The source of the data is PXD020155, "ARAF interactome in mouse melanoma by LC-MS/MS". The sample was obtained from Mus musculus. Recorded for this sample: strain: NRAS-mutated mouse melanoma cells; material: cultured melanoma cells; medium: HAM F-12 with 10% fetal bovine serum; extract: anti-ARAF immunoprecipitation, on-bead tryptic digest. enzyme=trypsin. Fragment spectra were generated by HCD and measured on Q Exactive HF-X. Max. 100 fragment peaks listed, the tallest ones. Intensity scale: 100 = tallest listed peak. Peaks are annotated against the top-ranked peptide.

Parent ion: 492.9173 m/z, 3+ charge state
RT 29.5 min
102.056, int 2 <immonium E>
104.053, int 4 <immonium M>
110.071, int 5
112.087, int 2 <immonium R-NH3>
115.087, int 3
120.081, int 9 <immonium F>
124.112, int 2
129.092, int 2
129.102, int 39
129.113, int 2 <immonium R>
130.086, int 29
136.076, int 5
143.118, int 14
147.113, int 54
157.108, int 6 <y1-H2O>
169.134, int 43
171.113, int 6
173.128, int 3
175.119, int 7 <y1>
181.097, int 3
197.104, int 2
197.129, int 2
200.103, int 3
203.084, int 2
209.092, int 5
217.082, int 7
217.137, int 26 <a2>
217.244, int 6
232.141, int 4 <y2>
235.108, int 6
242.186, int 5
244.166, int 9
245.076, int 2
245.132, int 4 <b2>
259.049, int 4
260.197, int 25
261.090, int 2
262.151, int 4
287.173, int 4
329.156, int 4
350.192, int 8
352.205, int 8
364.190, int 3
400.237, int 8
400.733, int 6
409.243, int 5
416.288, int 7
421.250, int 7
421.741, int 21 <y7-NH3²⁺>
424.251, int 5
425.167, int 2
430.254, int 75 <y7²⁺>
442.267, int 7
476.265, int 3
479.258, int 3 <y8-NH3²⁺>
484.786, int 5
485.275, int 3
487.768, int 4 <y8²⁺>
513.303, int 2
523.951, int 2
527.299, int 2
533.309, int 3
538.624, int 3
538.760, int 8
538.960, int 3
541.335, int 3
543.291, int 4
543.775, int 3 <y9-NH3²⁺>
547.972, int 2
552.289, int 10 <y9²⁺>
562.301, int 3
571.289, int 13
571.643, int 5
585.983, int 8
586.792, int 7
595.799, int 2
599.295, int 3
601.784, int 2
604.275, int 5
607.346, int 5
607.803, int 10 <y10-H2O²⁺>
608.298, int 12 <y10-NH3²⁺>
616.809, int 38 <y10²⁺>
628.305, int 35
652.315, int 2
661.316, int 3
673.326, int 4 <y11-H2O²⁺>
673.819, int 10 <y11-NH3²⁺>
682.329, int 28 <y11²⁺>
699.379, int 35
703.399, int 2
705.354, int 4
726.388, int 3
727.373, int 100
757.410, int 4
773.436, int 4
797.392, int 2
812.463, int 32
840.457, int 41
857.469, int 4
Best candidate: LMEEDPAFRRGR
How sure: 99%
Precursor mass error: -0.2 ppm; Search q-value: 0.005; Protein match: Kinesin-like protein KIF1C (Kif1c, O35071); Precursor neutral mass: 1475.730 Da; Stretches of unproven order: P6-R10